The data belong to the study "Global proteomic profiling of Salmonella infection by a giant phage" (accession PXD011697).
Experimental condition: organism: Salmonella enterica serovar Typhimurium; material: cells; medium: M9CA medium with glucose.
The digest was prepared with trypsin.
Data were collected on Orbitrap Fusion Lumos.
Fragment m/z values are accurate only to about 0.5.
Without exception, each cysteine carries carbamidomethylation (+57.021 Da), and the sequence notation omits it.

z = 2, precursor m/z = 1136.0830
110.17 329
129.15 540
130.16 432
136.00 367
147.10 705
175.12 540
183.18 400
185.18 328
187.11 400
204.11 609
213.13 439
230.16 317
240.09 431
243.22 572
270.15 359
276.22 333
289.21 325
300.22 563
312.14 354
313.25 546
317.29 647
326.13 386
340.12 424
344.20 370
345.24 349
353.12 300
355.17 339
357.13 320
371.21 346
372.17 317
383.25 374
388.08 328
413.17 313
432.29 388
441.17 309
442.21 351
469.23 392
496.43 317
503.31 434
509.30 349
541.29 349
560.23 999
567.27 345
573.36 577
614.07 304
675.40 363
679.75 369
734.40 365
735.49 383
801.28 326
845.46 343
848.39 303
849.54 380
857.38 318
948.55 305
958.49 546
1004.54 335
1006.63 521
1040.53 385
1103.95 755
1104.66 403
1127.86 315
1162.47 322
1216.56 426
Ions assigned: y1 +K at 147.10, y2 +G at 204.11, y3 +I at 317.29, y4 +D at 432.29, y5 +A at 503.31, y6 +G at 560.23, y7 +D at 675.40, y9 +GL at 845.46, y10 +I at 958.49, b5 at 573.36, b10 at 1040.53, y1-H2O at 129.15, b4-NH3 at 441.17, a2 at 276.22
Leading candidate: M[+15.9949]RPGDILGALTGDIGLDGADIGK
Reliability: very strong
Also possible: none close
Error: -2.7 ppm
Matched intensity: 27%
Backbone bonds with an ion: 11 of 22
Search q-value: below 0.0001